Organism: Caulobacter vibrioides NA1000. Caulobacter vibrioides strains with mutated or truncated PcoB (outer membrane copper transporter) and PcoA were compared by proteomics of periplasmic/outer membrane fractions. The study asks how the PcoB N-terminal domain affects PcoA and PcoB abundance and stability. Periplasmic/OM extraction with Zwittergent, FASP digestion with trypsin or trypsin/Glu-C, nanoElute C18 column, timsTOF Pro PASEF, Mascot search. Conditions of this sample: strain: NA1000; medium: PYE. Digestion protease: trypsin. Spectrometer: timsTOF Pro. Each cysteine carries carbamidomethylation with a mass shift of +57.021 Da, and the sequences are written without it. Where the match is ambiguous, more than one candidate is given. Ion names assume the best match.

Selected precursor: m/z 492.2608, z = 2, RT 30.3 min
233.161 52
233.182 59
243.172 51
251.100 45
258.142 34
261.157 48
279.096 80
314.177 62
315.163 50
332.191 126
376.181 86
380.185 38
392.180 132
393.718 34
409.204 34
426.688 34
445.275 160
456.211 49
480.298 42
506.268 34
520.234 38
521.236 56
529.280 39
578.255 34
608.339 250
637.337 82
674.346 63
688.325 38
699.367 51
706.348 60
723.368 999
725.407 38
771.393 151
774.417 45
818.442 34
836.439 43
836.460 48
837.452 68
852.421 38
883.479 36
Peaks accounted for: {"332.191": "y3 +QGK", "445.275": "y4 +L", "608.339": "y5 +Y", "723.368": "y6 +D", "836.460": "y7 +I", "261.157": "b2 +FI", "376.181": "b3 +D", "315.163": "y3-17", "706.348": "y6-17", "818.442": "y7-18", "521.236": "b4-18", "233.161": "a2", "251.100": "internal-DY-28", "279.096": "internal-DY", "392.180": "internal-IDY"}
Peptide candidates: {"FIDYLQGK": "99%"}
Modified residues: none; Error: -5.4 ppm; Share of listed intensity explained: 64%; Bond coverage: 5 of 7; Source protein: 3-methylmercaptopropionyl-CoA ligase (CCNA_00970, A0A0H3C895); Position in protein: 502-509; Organism: Caulobacter vibrioides; Cleavage: one end was not made by the enzyme; Order taken from the database: Q6-K8